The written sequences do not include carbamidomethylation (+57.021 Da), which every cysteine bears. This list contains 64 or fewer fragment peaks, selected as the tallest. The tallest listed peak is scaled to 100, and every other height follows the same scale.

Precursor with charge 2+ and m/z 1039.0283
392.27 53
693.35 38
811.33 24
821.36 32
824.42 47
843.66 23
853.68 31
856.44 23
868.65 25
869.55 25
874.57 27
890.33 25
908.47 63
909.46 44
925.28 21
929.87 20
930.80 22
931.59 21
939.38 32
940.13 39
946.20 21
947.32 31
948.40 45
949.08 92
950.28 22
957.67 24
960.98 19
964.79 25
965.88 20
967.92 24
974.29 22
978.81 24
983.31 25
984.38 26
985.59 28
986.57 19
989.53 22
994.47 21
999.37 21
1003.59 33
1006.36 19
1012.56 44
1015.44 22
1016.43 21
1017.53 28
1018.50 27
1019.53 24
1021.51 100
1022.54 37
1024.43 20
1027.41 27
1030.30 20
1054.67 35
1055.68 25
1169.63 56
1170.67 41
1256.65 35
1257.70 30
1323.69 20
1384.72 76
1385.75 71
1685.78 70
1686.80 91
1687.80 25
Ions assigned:
y3 +PLY	392.27
y6 +N(+0.98)GE	693.35
y8 +GA	821.36
y9 +S	908.47
b8	868.65
b10 +DA	1054.67
b11 +D	1169.63
b12 +S	1256.65
b14 +GA	1384.72
b17 +N(+0.98)GE	1685.78
b17++	843.66
y9-H2O	890.33
y10-NH3	1006.36
p-H2O++	1030.30
y9 isotope	909.46
b10 isotope	1055.68
b11 isotope	1170.67
b12 isotope	1257.70
b14 isotope	1385.75
b17 isotope	1686.80
Top hit: LLTTIVARDADSGAN(+0.98)GEPLY (likely)
Neutral mass: 2076.042 Da

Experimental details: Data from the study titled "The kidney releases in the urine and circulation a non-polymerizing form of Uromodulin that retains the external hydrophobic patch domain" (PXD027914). The sample analysed here came from Homo sapiens. The sample: method: Orbitrap Fusion Lumos, chymotrypsin digest, CID. Digestion: chymotrypsin. The data were collected using CID fragmentation. Fragment masses are of low resolution, good to about 0.5 m/z.